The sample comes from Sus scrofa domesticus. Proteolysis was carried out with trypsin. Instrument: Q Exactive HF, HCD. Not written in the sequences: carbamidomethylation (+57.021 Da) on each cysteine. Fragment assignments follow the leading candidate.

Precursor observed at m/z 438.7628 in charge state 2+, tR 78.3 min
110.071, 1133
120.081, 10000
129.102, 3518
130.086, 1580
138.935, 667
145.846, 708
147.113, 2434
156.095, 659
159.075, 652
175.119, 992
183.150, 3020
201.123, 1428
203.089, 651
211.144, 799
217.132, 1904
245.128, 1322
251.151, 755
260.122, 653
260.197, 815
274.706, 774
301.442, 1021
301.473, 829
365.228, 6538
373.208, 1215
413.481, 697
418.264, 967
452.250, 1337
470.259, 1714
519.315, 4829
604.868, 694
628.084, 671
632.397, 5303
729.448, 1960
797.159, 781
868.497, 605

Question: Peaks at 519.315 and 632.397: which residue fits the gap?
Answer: The distance between the peaks is 113.082, which fits the residue mass of leucine or isoleucine (L/I), 113.084.

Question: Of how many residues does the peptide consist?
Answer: Peptide length = 8 residues.

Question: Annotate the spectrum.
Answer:
imm. F	120.081
y7 2+	365.228
y6	632.397
y5	519.315
y1-H2O	129.102
internal PL-CO	183.150
y1	147.113
y7	729.448
a2	217.132
internal PLTSA	470.259
y1-NH3	130.086
y4-NH3 2+	201.123
b2	245.128
internal LTSA	373.208
y4	418.264
y2	260.197
internal PL	211.144
internal TSA	260.122
internal SA	159.075

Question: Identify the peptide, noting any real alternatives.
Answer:
1. FPLTSAIK - 0.99